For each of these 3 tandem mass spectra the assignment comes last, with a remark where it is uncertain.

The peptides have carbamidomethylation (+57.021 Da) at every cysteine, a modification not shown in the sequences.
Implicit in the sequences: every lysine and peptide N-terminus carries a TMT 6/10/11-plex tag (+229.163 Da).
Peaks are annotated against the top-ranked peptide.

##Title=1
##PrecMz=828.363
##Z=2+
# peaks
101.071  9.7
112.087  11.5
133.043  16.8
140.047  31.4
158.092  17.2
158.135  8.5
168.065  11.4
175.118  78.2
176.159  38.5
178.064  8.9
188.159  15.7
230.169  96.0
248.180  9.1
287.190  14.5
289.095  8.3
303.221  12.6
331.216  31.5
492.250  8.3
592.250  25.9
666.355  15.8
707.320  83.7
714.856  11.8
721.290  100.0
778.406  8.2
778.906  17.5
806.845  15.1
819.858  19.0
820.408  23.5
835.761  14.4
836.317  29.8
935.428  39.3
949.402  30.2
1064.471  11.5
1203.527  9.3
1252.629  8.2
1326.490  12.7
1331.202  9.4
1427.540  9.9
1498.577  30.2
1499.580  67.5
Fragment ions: 175.118: y(1) +R, 592.250: y(4) +CQE, 721.290: y(5) +E, 836.317: y(6) +N[+0.9840], 949.402: y(7) +I, 331.216: b(1) +T, 707.320: b(4) +CTD, 820.408: b(5) +I, 935.428: b(6) +N[+0.9840], 1064.471: b(7) +E, 158.092: y(1)-NH3, 303.221: a(1), 289.095: CQ internal, 101.071: imm Q, 112.087: imm R-NH3, 133.043: imm C(cam), 230.169: intact tag
Likeliest peptide: TCTDIN[+0.9840]ECQER 0.99

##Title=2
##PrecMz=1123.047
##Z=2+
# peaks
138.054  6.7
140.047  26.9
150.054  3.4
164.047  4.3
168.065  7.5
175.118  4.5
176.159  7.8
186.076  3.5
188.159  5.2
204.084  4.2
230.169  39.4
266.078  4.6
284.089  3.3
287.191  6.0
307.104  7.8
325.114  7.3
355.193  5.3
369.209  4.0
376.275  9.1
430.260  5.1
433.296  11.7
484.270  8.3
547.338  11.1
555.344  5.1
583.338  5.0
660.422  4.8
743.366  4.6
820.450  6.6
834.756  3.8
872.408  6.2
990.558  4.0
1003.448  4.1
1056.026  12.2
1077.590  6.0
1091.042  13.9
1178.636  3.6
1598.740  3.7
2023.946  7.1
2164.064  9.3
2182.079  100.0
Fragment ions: 376.275: y(1) +K, 433.296: y(2) +G, 547.338: y(3) +N, 660.422: y(4) +I, 820.450: y(5) +C, 990.558: y(7) +GL, 1077.590: y(8) +S, 1178.636: y(9) +T, 1598.740: y(12) +CEM, 287.191: b(1) +G, 484.270: b(3)-CH4SO, 583.338: b(4)-CH4SO, 743.366: b(5)-CH4SO, 872.408: b(6)-CH4SO, 1003.448: b(7)-CH4SO, 1091.042: parent-CH4SO^2, 230.169: intact tag
Likeliest peptide: GM[+15.9949]NVCEMTSGLCINGK 0.75 / GMNVCEM[+15.9949]TSGLCINGK 0.20

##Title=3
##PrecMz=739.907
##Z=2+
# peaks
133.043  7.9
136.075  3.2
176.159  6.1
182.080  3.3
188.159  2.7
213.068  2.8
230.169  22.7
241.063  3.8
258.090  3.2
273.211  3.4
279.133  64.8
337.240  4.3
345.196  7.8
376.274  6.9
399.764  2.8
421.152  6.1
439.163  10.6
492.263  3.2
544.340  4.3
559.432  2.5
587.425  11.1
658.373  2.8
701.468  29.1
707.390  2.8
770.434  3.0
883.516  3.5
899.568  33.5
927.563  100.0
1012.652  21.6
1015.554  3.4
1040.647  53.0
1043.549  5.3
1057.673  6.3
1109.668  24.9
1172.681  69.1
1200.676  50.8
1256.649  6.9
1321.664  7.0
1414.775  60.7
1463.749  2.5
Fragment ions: 182.080: y(1) +Y, 279.133: y(2) +P, 439.163: y(3) +C, 587.425: b(1) +K, 701.468: b(2) +N, 927.563: b(4) +PE, 1040.647: b(5) +L, 1200.676: b(6) +C, 421.152: y(3)-H2O, 559.432: a(1), 899.568: a(4), 1012.652: a(5), 1172.681: a(6), 258.090: CP internal, 133.043: imm C(cam), 136.075: imm Y, 230.169: intact tag
Likeliest peptide: KNPELCPY 0.99

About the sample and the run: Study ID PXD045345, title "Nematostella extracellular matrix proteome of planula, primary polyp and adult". The sample was obtained from Nematostella vectensis. Protease: trypsin. The instrument used was Q Exactive.